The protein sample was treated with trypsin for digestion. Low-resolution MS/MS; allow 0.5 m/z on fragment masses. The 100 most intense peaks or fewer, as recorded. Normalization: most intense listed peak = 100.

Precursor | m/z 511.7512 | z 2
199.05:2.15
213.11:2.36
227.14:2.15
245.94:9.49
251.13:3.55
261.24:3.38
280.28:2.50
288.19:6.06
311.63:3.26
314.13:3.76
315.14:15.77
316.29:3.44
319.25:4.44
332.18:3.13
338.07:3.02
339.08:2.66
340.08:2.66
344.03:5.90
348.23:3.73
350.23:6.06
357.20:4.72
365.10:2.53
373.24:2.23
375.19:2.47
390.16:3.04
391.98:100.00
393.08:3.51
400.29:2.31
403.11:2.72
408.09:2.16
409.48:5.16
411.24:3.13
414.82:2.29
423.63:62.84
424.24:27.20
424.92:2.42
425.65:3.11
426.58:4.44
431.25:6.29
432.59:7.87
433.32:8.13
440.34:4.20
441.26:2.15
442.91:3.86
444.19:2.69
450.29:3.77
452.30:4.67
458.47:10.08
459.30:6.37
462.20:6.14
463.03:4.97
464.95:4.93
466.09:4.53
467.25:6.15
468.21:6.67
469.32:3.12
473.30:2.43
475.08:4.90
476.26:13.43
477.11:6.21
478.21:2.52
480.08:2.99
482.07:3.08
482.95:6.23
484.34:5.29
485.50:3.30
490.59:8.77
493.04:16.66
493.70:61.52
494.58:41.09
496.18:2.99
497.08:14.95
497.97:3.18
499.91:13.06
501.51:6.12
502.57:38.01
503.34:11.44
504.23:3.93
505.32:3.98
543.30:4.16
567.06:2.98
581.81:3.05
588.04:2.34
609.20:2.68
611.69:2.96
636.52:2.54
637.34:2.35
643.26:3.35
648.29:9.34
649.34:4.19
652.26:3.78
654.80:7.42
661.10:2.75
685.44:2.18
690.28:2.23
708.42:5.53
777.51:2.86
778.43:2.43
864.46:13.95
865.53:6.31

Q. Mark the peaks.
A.
y3 +PAK: 315.14
y4 +F: 462.20
y5 +W: 648.29
y7 +SE: 864.46
y8(2+) +S: 476.26
b3 +ASS: 245.94
b4 +E: 375.19
y7-H2O(2+): 423.63
b6-H2O: 690.28
parent-H2O(2+): 502.57
y5 isotope: 649.34
y7 isotope: 865.53

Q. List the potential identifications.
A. ASSEWFPAK (99%)